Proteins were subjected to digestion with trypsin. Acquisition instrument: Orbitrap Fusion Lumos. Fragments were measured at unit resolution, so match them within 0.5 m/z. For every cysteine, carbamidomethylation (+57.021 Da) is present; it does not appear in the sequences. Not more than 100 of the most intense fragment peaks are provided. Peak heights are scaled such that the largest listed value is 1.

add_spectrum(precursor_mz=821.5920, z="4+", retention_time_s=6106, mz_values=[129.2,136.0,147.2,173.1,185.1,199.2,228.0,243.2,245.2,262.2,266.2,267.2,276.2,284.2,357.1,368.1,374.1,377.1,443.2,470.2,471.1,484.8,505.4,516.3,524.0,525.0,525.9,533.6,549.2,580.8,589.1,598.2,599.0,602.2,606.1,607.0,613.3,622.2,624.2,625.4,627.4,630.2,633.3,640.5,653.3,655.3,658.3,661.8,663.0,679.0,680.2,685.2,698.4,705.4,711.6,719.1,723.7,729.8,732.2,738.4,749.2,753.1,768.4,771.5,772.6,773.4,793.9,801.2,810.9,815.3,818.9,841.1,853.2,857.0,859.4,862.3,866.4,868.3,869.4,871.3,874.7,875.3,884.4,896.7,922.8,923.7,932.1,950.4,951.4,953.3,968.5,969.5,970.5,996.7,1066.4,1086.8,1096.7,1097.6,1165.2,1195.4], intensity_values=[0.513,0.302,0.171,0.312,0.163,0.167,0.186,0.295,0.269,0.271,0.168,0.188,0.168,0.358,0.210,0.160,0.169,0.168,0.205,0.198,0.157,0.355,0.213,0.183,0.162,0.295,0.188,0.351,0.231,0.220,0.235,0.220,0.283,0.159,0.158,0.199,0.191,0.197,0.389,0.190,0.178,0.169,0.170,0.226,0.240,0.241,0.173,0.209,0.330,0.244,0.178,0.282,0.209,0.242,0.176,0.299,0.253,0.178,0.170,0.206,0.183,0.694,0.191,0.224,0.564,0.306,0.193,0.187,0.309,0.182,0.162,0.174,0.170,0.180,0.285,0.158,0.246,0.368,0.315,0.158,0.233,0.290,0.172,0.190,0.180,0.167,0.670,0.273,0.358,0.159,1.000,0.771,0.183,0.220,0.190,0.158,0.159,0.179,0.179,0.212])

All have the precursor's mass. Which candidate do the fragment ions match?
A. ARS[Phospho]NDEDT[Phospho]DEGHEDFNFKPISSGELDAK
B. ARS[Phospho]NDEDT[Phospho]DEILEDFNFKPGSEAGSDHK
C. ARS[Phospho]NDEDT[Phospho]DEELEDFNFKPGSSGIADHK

Which one? C, ARS[Phospho]NDEDT[Phospho]DEELEDFNFKPGSSGIADHK. Matches among the b and y ions: 11 for A, 13 for B and 24 for C.

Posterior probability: 0.99
Peaks accounted for: 968.5 = y10 | 969.5 = y10+i | 753.1 = y14^2 | 772.6 = b18^3 or b19-H3PO4^3 | 129.2 = y1-H2O | 624.2 = b5 | 868.3 = b7 | 951.4 = b8-H3PO4 or y10-NH3 | 284.2 = y2 | 484.8 = y10^2 | 533.6 = b9-H3PO4^2 | 663.0 = b11-H3PO4^2 | 810.9 = y15^2 | 655.3 = b6-H3PO4 | 640.5 = y6 | 598.2 = b10-H3PO4^2 | 1195.4 = b10-H3PO4 | 470.2 = y4 | 768.4 = b12^2 | 625.4 = b5+i | 267.2 = y2-NH3 | 147.2 = y1 | 377.1 = b3-H2O or b6^2 | 266.2 = y2-H2O | 1096.7 = y11 | 871.3 = y9